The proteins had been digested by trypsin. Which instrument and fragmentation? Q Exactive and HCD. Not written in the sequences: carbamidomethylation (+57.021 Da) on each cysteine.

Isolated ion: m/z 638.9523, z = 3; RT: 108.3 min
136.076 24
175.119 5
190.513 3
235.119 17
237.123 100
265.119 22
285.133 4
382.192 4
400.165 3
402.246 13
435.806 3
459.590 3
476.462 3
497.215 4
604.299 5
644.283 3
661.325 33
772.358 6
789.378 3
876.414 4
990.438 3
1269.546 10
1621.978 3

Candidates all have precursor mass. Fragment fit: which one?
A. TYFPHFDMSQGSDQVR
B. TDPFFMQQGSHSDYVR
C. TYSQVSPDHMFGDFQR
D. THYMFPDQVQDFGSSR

A. Compare the matched b and y ions: 8 for A, 1 for B, 2 for C and 1 for D.

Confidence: secure, 99%
Fragment matches: immonium Y 136.076, y1 175.119, internal-PH 235.119, a2 237.123, b2 265.119, internal-HF 285.133, y3 402.246, internal-PHFD 497.215, y5 604.299, y6 661.325, y7-NH3 772.358, y7 789.378, y8 876.414, y9-NH3 990.438, y11 1269.546